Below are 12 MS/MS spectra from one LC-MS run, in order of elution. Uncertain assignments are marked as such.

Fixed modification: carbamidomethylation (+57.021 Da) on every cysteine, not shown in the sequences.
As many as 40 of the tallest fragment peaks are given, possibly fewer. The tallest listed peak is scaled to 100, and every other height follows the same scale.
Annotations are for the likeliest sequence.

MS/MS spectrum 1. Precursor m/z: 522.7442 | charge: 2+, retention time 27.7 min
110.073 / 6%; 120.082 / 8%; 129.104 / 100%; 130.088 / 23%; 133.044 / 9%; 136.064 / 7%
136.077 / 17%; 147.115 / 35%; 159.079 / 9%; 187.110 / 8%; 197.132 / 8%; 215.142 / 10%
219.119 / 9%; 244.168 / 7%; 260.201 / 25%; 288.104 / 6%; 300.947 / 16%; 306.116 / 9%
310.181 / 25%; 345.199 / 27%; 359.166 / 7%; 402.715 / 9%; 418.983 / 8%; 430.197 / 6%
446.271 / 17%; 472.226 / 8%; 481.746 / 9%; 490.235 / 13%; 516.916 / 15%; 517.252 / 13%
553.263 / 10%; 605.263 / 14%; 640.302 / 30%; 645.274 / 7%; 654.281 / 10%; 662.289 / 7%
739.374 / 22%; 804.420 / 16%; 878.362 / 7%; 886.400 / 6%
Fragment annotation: 129.104 -> y(1)-H2O, 130.088 -> y(1)-NH3, 136.077 -> Y immonium, 147.115 -> y(1), 159.079 -> b(2), 288.104 -> b(3)-H2O, 306.116 -> b(3), 310.181 -> y(2), 640.302 -> y(6), 739.374 -> y(7)
Best candidate: ASM[Oxidation]VSAGDYK [99%]

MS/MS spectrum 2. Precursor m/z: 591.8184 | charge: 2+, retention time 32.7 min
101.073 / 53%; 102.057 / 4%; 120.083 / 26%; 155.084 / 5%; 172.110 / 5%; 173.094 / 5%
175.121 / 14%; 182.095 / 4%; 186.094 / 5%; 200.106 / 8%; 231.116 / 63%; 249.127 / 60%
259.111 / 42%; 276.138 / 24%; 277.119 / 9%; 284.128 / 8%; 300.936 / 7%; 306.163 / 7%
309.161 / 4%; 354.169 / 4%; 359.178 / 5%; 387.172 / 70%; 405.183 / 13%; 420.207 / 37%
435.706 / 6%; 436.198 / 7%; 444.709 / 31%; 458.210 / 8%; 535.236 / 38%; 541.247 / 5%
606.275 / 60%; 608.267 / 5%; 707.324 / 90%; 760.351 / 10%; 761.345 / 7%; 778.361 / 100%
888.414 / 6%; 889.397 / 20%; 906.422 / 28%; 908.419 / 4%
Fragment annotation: 175.121 -> y(1)
Best candidate: TQSGIVYASTR [60%]

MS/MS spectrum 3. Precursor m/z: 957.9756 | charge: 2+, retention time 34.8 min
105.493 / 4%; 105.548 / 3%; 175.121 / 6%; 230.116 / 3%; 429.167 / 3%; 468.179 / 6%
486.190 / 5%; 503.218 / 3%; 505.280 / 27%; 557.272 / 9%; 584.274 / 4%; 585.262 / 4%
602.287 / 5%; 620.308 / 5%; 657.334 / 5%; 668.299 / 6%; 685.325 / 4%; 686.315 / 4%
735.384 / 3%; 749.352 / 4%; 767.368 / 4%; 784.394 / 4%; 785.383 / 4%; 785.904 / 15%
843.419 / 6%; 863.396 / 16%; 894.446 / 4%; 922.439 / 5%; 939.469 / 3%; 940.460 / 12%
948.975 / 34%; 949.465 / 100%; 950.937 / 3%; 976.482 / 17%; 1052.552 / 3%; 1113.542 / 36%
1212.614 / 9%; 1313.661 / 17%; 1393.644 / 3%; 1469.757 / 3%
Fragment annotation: 175.121 -> y(1), 230.116 -> b(2), 429.167 -> b(4)-NH3, 486.190 -> b(5)-NH3, 503.218 -> b(5), 505.280 -> y(5), 557.272 -> y(10)(2+), 584.274 -> b(6)-H2O, 585.262 -> b(6)-NH3, 602.287 -> b(6), 620.308 -> y(6), 657.334 -> y(12)(2+), 685.325 -> b(7)-H2O, 686.315 -> b(7)-NH3, 735.384 -> y(14)(2+), 749.352 -> y(7), 784.394 -> b(8)-H2O, 785.383 -> b(8)-NH3, 785.904 -> y(15)(2+), 843.419 -> y(16)(2+), 863.396 -> y(8), 922.439 -> b(9)-NH3, 939.469 -> b(9), 948.975 -> prec-H2O(2+), 949.465 -> prec-NH3(2+), 976.482 -> y(9), 1052.552 -> b(10), 1113.542 -> y(10), 1212.614 -> y(11), 1313.661 -> y(12), 1393.644 -> b(13)-NH3, 1469.757 -> y(14)
Best candidate: QTDTGVTVHLNEDGTTAR [99%]

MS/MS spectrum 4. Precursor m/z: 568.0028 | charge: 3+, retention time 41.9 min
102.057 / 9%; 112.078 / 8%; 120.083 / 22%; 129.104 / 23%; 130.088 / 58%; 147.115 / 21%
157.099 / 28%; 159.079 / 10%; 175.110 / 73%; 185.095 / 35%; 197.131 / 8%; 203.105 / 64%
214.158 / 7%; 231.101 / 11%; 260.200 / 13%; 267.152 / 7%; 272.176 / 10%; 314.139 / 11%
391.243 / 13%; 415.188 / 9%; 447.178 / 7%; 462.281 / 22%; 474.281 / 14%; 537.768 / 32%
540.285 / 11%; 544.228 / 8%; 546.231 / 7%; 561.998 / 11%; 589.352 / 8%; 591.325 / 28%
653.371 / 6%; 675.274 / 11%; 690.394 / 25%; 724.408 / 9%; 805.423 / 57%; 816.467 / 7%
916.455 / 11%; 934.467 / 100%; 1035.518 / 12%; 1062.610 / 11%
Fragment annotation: 214.158 -> a(2), 540.285 -> y(4), 561.998 -> prec-H2O(3+), 653.371 -> y(5), 724.408 -> y(6), 1062.610 -> y(9)
Best candidate: QLVGNKPLQAITYTR [90%]

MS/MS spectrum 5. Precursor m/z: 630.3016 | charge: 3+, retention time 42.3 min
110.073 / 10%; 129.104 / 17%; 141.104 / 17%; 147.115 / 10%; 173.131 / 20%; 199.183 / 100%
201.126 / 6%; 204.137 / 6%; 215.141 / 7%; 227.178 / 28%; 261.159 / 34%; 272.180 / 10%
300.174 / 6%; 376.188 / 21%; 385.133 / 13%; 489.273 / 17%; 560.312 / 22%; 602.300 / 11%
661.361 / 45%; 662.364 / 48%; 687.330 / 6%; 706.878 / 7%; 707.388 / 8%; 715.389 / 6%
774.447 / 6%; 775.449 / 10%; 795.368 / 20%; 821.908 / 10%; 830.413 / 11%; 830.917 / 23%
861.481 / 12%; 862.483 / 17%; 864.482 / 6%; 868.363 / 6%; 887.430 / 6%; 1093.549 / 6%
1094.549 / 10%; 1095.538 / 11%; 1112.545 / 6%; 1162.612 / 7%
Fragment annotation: 272.180 -> a(2), 300.174 -> b(2), 602.300 -> y(4), 687.330 -> y(11)(2+), 715.389 -> y(5), 795.368 -> y(13)(2+)
Best candidate: LWTDNDDGEKITYYR [90%]

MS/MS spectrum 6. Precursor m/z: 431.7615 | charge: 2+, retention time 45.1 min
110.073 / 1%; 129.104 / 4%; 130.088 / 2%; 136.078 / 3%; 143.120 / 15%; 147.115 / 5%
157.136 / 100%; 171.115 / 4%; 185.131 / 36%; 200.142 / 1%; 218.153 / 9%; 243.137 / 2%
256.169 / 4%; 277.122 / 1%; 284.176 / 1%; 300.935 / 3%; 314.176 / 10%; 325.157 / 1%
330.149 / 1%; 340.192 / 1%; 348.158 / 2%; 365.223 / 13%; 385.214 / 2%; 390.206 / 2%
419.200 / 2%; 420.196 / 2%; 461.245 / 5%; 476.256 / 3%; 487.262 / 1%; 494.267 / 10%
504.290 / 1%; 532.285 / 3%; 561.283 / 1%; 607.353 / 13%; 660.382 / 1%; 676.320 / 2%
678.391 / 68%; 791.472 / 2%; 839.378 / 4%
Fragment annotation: 129.104 -> y(1)-H2O, 130.088 -> y(1)-NH3, 147.115 -> y(1), 157.136 -> a(2), 185.131 -> b(2), 200.142 -> y(2)-H2O, 218.153 -> y(2), 243.137 -> LE internal, 256.169 -> b(3), 277.122 -> EF internal, 314.176 -> ALE internal, 330.149 -> EFA-H2O internal, 348.158 -> EFA internal, 365.223 -> y(3), 390.206 -> LEF internal, 461.245 -> ALEF internal, 476.256 -> y(4)-H2O, 494.267 -> y(4), 607.353 -> y(5), 660.382 -> y(6)-H2O, 678.391 -> y(6), 791.472 -> y(7)
Best candidate: AIALEFAK [95%]

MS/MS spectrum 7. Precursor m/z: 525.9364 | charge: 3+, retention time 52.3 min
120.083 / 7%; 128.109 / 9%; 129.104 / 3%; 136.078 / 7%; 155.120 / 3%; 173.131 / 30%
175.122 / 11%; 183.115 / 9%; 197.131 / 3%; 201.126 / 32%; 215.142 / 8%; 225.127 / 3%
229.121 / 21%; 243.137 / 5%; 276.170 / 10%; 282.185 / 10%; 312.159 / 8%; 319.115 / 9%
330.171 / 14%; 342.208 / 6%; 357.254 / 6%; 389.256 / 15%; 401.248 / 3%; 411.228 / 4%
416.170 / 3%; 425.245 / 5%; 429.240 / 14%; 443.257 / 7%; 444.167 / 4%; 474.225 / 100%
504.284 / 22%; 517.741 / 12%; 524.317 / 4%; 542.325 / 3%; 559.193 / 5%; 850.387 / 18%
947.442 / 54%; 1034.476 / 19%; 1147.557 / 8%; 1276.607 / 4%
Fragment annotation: none
Best candidate: unidentified

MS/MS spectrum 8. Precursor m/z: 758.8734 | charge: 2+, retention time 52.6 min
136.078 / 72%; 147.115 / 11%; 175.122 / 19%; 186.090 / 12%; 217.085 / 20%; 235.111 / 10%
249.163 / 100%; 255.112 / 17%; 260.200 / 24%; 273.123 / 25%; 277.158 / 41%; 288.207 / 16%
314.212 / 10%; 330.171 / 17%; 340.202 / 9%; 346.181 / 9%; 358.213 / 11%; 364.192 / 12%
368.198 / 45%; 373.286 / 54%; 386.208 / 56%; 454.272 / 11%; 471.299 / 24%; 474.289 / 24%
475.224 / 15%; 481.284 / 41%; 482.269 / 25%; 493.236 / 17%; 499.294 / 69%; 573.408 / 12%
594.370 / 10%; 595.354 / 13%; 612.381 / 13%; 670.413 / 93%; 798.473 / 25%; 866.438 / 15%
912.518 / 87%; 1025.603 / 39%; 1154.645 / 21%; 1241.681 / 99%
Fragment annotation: 147.115 -> y(1), 235.111 -> a(2), 314.212 -> y(3)-NH3, 866.438 -> y(8)
Best candidate: DFSTTVFGDESIAK [60%]

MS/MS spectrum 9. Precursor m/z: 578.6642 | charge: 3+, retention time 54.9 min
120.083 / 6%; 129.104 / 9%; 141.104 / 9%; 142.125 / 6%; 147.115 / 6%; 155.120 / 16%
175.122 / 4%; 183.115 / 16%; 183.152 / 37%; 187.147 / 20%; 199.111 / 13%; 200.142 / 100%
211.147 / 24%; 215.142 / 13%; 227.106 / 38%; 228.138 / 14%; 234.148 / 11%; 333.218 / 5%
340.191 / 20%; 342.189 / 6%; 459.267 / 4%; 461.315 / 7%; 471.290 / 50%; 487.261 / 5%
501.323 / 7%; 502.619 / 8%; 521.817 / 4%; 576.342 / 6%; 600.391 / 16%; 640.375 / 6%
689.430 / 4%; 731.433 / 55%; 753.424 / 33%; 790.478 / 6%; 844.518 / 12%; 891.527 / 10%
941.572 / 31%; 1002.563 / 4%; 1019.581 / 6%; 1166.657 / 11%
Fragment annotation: 120.083 -> F immonium, 129.104 -> y(1)-H2O, 147.115 -> y(1), 200.142 -> a(2), 228.138 -> b(2), 234.148 -> y(2), 333.218 -> y(3), 340.191 -> IPE internal, 461.315 -> y(4), 487.261 -> PEIF internal, 502.619 -> y(13)(3+), 576.342 -> y(5), 640.375 -> y(11)(2+), 689.430 -> y(6), 753.424 -> y(13)(2+), 790.478 -> y(7), 891.527 -> y(8), 1002.563 -> y(9)-NH3, 1019.581 -> y(9), 1166.657 -> y(10)
Best candidate: NIPEIFQTTIDKVSK picked at isotope +1 [90%]

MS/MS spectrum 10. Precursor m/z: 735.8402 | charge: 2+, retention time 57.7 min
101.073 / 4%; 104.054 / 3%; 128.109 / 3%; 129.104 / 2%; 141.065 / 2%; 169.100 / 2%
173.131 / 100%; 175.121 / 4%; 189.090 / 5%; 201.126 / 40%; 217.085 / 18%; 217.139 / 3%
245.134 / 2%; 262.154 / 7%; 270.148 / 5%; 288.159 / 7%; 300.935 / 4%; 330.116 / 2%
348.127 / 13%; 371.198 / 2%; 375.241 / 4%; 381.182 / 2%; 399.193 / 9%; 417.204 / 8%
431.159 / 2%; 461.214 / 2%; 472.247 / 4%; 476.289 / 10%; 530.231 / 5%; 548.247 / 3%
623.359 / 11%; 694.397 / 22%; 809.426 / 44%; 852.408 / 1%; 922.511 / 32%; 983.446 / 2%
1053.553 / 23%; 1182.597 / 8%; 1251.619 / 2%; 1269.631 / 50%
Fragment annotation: 104.054 -> M immonium, 175.121 -> y(1), 852.408 -> y(6), 983.446 -> y(7)
Best candidate: GDPAFMSFWQER [40%]

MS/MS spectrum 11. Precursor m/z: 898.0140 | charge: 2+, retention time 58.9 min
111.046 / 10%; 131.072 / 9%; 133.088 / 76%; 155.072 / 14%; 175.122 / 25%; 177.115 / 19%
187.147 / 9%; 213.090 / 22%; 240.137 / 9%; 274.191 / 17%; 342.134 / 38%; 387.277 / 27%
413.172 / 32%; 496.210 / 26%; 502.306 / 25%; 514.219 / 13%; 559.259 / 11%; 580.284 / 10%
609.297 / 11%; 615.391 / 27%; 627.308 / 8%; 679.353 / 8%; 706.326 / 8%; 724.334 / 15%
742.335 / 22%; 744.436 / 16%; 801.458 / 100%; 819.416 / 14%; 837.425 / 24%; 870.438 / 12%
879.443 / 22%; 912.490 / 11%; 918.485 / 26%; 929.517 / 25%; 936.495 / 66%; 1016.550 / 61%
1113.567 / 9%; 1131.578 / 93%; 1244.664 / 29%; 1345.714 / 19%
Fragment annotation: none
Best candidate: no reliable match

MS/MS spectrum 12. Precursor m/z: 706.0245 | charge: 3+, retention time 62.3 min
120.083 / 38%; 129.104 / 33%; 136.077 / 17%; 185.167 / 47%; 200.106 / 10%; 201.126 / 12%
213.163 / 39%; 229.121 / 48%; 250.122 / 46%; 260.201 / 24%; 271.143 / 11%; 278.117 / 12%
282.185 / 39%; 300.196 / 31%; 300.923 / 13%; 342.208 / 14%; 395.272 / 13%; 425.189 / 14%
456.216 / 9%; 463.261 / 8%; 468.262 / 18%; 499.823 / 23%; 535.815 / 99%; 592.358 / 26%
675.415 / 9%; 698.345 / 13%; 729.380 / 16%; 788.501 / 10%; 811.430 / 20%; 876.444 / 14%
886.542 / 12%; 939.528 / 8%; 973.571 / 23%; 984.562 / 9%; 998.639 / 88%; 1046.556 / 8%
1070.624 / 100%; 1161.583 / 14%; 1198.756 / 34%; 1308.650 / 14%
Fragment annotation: none
Best candidate: none found

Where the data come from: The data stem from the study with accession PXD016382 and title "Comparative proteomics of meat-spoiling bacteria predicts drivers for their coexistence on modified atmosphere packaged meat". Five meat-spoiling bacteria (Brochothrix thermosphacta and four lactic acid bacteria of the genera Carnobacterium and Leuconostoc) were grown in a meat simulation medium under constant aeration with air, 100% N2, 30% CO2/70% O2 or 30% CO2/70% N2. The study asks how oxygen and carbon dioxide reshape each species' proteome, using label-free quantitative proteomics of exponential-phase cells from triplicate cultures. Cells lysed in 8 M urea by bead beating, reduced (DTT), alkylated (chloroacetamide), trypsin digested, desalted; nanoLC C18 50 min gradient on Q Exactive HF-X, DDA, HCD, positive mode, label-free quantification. The sample: material: bacterial cells; medium: meat simulation medium; time: exponential growth phase. Protease for the digest: trypsin. Spectra from Q Exactive HF-X, fragmentation method HCD.